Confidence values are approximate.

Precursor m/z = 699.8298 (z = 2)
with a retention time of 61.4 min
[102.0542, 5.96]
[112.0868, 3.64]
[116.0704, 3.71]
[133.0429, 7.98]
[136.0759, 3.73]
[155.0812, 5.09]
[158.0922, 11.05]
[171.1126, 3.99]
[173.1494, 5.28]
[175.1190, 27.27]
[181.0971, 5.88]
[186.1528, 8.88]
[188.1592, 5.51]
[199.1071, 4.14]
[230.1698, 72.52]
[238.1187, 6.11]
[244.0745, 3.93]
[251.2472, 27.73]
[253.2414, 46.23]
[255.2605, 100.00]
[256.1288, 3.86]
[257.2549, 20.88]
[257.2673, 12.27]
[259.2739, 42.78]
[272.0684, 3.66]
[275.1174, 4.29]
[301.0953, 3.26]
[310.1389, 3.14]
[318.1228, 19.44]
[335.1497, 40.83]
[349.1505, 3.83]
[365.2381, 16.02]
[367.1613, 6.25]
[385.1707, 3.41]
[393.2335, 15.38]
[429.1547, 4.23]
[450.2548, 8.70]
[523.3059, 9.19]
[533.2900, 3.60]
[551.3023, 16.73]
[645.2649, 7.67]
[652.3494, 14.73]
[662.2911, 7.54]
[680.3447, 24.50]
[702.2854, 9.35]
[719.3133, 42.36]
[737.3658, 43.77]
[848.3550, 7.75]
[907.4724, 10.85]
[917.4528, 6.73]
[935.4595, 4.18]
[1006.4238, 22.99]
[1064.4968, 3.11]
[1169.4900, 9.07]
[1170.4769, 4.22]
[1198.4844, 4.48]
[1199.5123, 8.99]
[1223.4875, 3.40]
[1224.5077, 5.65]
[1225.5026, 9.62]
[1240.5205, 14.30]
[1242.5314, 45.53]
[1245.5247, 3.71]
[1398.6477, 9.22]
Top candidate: (tmt)-YGTEGPTEC(cam)R
Confidence: secure
Explained intensity: 53%
Cleavages seen: 8 of 9
Species: Mytilus galloprovincialis
Neutral mass: 1397.645 Da
Ions assigned:
| m/z | ion |
|---|---|
| 102.0542 | immonium E |
| 112.0868 | immonium R-NH3 |
| 133.0429 | immonium C(cam) |
| 136.0759 | immonium Y |
| 158.0922 | y1-NH3 |
| 175.1190 | y1 |
| 230.1698 | cleaved tag |
| 238.1187 | GPT-H2O internal |
| 256.1288 | GPT internal |
| 318.1228 | y2-NH3 |
| 335.1497 | y2 |
| 365.2381 | a1 |
| 385.1707 | TEGP internal |
| 393.2335 | b1 |
| 450.2548 | b2 |
| 523.3059 | a3 |
| 533.2900 | b3-H2O |
| 551.3023 | b3 |
| 645.2649 | y5-NH3 |
| 652.3494 | a4 |
| 662.2911 | y5 |
| 680.3447 | b4 |
| 702.2854 | y6-NH3 |
| 719.3133 | y6 |
| 737.3658 | b5 |
| 848.3550 | y7 |
| 907.4724 | a7 |
| 917.4528 | b7-H2O |
| 935.4595 | b7 |
| 1006.4238 | y9 |
| 1398.6477 | precursor |

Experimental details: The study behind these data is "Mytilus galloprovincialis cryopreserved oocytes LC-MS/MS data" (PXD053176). Sample organism: Mytilus galloprovincialis. Experimental condition: material: oocytes; multiplexed conditions: seawater control, DMSO 1.5 M, ethylene glycol 1.5 M, each cryoprotectant with flash freezing or monitored slow freezing; fraction: 1. Proteins were proteolysed with trypsin. The instrument used was LTQ Orbitrap Elite.